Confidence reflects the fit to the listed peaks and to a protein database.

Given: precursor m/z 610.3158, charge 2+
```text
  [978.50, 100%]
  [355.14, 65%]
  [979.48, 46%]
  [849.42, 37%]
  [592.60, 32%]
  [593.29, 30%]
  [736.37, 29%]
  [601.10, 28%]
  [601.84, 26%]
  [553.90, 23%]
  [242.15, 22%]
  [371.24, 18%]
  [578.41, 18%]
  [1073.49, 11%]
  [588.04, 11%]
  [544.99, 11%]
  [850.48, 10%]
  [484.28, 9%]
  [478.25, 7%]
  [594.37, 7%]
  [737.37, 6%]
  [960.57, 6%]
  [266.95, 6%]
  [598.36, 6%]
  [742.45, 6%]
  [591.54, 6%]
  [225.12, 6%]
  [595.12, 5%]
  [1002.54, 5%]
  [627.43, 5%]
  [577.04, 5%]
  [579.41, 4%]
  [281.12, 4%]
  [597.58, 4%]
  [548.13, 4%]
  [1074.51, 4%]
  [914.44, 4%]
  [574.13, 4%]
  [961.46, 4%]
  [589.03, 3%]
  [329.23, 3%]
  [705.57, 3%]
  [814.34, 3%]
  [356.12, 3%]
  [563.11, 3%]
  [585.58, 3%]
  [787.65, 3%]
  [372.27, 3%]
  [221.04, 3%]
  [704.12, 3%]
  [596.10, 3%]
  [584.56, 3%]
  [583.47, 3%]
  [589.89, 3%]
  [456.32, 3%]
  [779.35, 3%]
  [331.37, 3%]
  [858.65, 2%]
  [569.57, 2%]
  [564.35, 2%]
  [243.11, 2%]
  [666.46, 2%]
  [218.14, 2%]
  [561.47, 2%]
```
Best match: IQELE[+14.0157]DM[+15.9949]LAK, 0.90
Modified residues: methylation on E5 and oxidation on M7; Molecular formula: C52H90N12O19S; Precursor error: +0.4 ppm; Matched intensity: 62%; Backbone bonds with an ion: 9 of 9; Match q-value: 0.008; Organism: Mus musculus; Measured neutral mass: 1218.617 Da; Order taken from the database: none
Fragment matches: 218.14 (y2), 331.37 (y3), 478.25 (y4), 593.29 (y5), 736.37 (y6), 849.42 (y7), 978.50 (y8), 553.90 (y9++), 242.15 (b2), 371.24 (b3), 484.28 (b4), 627.43 (b5), 742.45 (b6), 1002.54 (b8), 1073.49 (b9), 960.57 (y8-H2O), 544.99 (y9-H2O++), 225.12 (b2-NH3), 456.32 (a4), 601.10 (precursor-H2O++), 372.27 (b3 13C), 594.37 (y5 13C), 737.37 (y6 13C), 850.48 (y7 13C), 979.48 (y8 13C), 1074.51 (b9 13C)

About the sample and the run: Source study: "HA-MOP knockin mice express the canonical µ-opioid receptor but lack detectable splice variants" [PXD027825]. Organism(s): Mus musculus. Sample conditions: material: brain HA immunoprecipitate, HA-MOP gel band; genotype: HA-MOP knock-in (HA-tagged Oprm1); treatment: morphine; dose: 30 mg/kg i.p; time: 30 min; extract: anti-HA immunoprecipitation, in-gel tryptic digest. The digesting enzyme was trypsin. MS2 spectra: CID, acquired on LTQ Orbitrap Velos. Low-resolution MS/MS; allow 0.5 m/z on fragment masses.